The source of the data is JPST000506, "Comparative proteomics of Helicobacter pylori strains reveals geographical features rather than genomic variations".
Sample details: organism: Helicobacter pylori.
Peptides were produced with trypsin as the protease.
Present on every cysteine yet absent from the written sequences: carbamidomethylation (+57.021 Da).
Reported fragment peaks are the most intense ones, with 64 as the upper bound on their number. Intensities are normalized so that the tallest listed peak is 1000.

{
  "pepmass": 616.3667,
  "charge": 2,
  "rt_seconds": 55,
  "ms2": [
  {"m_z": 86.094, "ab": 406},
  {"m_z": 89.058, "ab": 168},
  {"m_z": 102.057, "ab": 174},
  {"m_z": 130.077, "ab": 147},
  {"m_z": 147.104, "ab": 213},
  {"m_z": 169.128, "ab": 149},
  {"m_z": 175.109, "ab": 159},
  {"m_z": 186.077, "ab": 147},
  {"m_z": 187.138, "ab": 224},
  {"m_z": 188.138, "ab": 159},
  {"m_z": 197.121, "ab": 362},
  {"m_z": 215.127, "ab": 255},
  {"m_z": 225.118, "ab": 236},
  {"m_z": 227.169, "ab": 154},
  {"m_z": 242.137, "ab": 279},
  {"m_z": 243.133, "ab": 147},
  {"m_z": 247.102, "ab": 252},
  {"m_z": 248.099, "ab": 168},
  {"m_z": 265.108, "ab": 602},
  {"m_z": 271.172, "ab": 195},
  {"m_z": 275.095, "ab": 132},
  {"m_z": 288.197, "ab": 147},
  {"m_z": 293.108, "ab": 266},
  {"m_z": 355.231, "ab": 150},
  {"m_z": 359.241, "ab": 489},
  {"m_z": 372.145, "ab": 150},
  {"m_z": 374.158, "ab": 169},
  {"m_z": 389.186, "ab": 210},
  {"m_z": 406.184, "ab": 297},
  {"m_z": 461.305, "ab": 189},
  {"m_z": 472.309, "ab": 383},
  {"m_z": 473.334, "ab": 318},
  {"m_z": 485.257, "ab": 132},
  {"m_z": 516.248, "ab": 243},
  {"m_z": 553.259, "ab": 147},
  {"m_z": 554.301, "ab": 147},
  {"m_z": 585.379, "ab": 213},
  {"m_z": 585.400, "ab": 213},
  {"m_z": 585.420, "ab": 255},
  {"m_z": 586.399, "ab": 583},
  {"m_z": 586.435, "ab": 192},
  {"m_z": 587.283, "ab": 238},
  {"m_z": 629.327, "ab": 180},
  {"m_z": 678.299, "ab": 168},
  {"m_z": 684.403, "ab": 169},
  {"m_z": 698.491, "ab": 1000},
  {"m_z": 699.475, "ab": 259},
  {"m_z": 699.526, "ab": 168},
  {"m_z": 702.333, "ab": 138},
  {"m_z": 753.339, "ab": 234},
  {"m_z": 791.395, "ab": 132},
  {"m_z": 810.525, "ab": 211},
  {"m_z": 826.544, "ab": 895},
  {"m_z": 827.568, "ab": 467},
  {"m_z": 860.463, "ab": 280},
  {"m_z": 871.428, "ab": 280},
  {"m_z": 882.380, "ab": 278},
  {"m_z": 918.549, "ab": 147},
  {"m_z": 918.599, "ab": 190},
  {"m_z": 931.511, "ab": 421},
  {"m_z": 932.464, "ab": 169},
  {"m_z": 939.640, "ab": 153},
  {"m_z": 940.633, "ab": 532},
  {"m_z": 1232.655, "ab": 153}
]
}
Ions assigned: 698.491 (y(6)), 826.544 (y(7)), 359.241 (y(3)), 86.094 (Imm-L/I), 293.108 (b(2)), 516.248 (b(4)-18), 585.400 (y(5)), 271.172 (y(2)-17), 629.327 (b(5)-18), 102.057 (a(1)), 939.640 (y(8)), 355.231 (int(LQL)), 288.197 (y(2)), 275.095 (b(2)-18)
ID: EYLQLLLALR
Match confidence: 0.99
Formula: C58H98N14O15 | Calculated mass: 1230.7336 Da | Error: -12.0 ppm | Bonds covered: 6 of 9 | From protein: site-specific DNA-methyltransferase (adenine-specific) (RGC53_01915, A0AAW8XEM9) | Location: 504-513 | Species: Helicobacter pylori | Neutral mass: 1230.719 Da | Stretches of unproven order: E1-Y2, L9-R10